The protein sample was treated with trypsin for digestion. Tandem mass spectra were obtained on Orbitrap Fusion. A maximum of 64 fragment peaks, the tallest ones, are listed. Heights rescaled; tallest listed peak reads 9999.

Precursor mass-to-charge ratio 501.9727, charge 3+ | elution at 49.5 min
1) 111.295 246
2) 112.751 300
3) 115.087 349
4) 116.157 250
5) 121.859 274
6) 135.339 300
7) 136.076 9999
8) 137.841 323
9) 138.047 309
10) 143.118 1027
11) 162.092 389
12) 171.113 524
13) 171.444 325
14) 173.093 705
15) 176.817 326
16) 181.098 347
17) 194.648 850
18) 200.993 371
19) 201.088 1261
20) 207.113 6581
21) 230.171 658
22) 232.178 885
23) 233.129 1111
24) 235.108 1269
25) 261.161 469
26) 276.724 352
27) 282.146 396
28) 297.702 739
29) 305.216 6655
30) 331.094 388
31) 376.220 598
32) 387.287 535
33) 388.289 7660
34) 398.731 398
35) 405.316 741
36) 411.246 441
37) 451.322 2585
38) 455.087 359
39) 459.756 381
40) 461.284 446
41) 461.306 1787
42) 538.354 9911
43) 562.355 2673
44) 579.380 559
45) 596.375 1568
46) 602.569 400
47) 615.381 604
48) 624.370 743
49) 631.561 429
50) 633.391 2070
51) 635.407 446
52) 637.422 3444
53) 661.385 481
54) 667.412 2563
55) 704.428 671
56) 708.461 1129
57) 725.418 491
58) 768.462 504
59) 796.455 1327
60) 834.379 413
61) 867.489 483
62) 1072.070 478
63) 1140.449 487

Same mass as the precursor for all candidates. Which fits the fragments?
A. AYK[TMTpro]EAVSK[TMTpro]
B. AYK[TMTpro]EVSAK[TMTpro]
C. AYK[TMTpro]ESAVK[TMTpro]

Choice A, AYK[TMTpro]EAVSK[TMTpro].

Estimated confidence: 99%
Annotated peaks:
- imm(Y), 136.08
- int(AV-28), 143.12
- int(AV), 171.11
- int(EA-28), 173.09
- int(EA), 201.09
- a2, 207.11
- b2, 235.11
- intact tag, 305.22
- b4(2+), 398.73
- y1, 451.32
- y2, 538.35
- int(K[TMTpro]E), 562.36
- int(YK[TMTpro]), 596.38
- int(K[TMTpro]EA-18), 615.38
- int(K[TMTpro]EA), 633.39
- y6(2+), 635.41
- y3, 637.42
- b3, 667.41
- y4, 708.46
- int(YK[TMTpro]E), 725.42
- a4, 768.46
- b4, 796.46
- b5, 867.49